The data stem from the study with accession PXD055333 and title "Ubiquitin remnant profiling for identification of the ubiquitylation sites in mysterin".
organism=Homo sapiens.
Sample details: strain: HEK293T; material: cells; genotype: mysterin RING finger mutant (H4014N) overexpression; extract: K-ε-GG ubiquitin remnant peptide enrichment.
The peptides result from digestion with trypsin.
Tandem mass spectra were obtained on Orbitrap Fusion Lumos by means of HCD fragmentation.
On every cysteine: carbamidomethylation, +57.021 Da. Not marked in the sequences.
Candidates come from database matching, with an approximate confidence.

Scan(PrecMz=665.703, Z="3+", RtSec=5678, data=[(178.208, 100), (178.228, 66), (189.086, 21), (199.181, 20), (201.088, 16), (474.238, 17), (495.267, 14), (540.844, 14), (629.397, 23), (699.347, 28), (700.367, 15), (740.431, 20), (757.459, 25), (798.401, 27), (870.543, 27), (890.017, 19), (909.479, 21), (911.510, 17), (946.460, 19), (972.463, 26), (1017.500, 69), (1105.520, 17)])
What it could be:
1. DTPK[GG]VMEPILQILQQK	probable, 90%
Mods: a diglycine remnant of ubiquitin on K4
Intensity explained: 28%
Bonds covered: 5 of 15
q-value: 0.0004
From protein: Phosphatidylinositol 4-kinase alpha (PI4KA, P42356)
Residues: 629-644
Observed mass: 1994.087 Da
Fragment matches:
mz,ion
699.35,internal PK[GG]VME
870.54,y7
757.46,y6
629.40,y5
189.09,a2
740.43,y6-NH3
890.02,y14++
540.84,y9++